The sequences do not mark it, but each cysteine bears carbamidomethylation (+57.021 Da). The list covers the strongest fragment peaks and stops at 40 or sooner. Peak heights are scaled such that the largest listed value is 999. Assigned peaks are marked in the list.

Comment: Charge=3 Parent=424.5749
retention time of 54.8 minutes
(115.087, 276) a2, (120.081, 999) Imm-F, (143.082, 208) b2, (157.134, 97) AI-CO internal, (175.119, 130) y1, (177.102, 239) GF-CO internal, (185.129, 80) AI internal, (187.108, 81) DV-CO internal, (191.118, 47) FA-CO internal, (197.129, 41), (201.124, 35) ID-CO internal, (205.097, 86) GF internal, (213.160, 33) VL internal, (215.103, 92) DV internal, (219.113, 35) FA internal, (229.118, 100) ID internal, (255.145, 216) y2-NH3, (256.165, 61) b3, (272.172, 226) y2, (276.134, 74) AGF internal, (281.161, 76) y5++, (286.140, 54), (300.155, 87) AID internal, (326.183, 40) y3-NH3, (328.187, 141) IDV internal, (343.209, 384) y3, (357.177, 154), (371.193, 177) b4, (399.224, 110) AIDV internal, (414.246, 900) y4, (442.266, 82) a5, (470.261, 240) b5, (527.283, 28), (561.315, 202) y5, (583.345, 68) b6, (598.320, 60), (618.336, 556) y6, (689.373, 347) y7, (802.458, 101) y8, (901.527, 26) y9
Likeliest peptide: AAIDVLAGFAAPR
Match probability: 99%
Molecular formula: C58H94N16O16
Theoretical neutral mass: 1270.7034 Da
From protein: UDP-N-acetylmuramoyl-tripeptide--D-alanyl-D-alanine ligase (murF, Q0K6M0)
Organism: Cupriavidus necator
Order not shown by the fragments: none

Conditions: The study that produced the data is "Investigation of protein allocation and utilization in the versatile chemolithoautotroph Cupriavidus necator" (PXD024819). Source species: Cupriavidus necator H16. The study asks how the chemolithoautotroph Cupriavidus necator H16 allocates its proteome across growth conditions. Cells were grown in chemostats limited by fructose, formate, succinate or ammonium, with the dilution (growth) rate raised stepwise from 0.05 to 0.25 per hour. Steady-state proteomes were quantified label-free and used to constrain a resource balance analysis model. Experimental condition: strain: H16 (DSM 428); genome: GCA_000009285.2; material: whole cells; setting: chemostat steady state; medium: minimal medium, ammonium limitation (fructose carbon source); dilution rate: 0.20 per hour. Proteins were digested with trypsin. Measured on Q Exactive HF (HCD).